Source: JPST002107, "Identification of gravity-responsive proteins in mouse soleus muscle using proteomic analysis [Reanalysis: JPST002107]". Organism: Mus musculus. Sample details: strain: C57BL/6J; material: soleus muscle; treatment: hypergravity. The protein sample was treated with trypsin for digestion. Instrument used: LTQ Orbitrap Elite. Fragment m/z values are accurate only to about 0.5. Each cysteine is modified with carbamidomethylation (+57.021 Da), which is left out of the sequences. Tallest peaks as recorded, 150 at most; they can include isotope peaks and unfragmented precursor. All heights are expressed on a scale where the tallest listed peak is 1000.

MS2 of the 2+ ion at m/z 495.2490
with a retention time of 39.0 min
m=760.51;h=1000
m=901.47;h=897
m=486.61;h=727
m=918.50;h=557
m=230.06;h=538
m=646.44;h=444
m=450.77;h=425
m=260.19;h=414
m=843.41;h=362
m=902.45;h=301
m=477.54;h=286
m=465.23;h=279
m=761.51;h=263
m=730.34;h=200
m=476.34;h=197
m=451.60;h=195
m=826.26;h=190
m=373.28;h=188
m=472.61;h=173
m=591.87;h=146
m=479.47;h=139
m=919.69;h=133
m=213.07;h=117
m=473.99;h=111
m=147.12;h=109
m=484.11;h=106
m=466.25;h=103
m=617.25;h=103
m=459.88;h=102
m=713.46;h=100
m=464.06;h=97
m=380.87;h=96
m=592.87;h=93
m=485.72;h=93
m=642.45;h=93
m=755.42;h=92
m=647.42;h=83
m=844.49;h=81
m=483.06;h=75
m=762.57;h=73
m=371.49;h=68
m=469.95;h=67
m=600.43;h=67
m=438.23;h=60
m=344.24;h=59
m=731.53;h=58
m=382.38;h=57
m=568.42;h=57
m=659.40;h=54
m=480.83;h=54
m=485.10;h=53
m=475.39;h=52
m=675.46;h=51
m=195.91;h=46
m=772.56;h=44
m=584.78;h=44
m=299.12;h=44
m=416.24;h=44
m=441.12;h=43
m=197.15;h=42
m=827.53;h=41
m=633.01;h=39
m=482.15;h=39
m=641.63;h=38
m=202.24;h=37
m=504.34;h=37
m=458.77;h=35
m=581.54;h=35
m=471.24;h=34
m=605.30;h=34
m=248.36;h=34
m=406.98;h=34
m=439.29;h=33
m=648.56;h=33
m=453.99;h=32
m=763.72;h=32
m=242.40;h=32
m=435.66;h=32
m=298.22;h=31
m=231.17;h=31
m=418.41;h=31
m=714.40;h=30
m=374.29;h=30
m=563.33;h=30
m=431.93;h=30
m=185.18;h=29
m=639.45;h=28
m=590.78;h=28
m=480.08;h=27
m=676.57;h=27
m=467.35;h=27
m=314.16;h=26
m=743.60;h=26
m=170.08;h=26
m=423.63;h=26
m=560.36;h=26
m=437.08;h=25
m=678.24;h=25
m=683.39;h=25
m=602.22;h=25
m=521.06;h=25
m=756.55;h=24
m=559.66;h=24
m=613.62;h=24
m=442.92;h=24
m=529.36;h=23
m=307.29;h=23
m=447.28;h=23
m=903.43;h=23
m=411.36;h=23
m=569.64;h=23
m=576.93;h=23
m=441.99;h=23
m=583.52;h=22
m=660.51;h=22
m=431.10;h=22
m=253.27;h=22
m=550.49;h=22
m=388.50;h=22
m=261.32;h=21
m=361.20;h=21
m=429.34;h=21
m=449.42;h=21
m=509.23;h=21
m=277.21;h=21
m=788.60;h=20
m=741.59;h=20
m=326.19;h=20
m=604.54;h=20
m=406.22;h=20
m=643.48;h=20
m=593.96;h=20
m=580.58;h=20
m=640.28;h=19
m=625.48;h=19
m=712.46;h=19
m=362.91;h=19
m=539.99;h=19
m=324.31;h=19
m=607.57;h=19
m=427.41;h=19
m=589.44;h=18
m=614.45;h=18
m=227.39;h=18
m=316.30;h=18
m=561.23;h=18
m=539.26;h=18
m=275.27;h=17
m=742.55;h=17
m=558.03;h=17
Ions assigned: none
Candidate: unassigned